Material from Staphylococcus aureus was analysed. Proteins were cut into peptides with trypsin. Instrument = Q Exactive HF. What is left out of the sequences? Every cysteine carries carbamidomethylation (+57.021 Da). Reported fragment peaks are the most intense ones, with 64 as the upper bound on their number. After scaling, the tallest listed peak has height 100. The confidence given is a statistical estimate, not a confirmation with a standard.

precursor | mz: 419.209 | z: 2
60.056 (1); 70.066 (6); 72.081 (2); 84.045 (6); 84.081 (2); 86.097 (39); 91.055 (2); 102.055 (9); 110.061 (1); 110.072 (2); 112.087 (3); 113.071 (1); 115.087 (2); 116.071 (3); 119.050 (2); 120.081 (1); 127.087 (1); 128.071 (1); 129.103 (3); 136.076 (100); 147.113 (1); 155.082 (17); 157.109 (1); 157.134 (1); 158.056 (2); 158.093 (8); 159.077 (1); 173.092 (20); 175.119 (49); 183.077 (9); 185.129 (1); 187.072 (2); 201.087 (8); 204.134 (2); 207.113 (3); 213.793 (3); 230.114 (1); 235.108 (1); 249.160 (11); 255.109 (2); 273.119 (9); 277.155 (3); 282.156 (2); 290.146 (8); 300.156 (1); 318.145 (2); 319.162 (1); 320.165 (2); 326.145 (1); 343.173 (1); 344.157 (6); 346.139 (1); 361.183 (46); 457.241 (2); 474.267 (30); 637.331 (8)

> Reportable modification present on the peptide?
No modifications to list.

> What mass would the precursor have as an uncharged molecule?
M = (m/z − 1.00728) × 2 = 836.403 Da.

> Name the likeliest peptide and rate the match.
EAYLADR
Confidence in the match: 0.99

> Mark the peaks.
  175.119 y1
  290.146 y2
  361.183 y3
  474.267 y4
  637.331 y5
  201.087 b2
  157.109 y1-H2O
  158.093 y1-NH3
  273.119 y2-NH3
  343.173 y3-H2O
  344.157 y3-NH3
  457.241 y4-NH3
  183.077 b2-H2O
  346.139 b3-H2O
  102.055 a1
  173.092 a2
  157.134 int LA-CO
  159.077 int AD-CO
  185.129 int LA
  187.072 int AD
  207.113 int AY-CO
  235.108 int AY
  249.160 int YL-CO
  277.155 int YL
  300.156 int LAD
  84.045 Imm-E-H2O
  86.097 Imm-L/I
  112.087 Imm-R-NH3
  136.076 Imm-Y